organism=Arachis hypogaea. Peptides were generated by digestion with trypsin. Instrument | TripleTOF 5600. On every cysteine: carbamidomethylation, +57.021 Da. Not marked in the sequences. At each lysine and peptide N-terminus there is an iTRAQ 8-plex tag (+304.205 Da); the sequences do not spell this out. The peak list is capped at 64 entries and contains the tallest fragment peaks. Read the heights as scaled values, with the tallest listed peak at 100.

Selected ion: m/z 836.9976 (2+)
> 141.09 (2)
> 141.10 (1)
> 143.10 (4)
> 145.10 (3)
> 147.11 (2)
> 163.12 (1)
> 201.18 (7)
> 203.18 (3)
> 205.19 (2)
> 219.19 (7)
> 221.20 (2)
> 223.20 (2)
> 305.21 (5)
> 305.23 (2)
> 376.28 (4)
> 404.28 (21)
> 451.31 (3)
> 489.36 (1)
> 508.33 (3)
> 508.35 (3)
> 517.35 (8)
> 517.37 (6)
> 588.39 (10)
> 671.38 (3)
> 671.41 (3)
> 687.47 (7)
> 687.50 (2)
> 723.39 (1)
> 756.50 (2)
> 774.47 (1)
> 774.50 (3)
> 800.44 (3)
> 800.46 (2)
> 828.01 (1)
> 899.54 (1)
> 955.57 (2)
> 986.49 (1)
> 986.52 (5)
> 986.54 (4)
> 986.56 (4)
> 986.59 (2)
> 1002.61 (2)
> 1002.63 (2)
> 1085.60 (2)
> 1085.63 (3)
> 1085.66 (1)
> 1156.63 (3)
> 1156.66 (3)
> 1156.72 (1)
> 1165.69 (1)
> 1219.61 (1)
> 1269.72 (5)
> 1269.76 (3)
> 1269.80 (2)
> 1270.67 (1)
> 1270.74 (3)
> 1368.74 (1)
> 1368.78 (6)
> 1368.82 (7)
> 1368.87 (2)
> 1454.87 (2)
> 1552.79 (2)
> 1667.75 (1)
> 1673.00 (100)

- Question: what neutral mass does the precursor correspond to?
  1671.981 Da [(m/z − 1.00728) × 2].

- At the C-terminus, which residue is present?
  Lysine [K].

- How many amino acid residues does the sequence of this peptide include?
  The peptide has 10 residues.

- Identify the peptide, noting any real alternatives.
  * VLAVSVEYGK	99%

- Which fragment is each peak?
  305.21 is whole tag, 376.28 is a1, 404.28 is b1, 451.31 is y1, 489.36 is a2, 517.37 is b2, 588.39 is b3, 671.41 is y3, 687.47 is b4, 756.50 is b5-H2O, 774.50 is b5, 800.44 is y4, 828.01 is precursor-H2O++, 986.54 is y6, 1002.61 is b7, 1085.63 is y7, 1156.66 is y8, 1165.69 is b8, 1269.72 is y9, 1673.00 is precursor

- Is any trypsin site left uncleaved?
  Zero missed sites.

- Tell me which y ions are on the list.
  y1, y3, y4, y6, y7, y8 and y9.

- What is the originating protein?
  Alpha/beta hydrolase fold-3 domain-containing protein (Ahy_B10g103163, A0A444X3C5), residues 108 to 117.

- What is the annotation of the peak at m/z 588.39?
  The peak at m/z 588.39 is the ion b3, which here means the first 3 residues (VLA), charge 1+.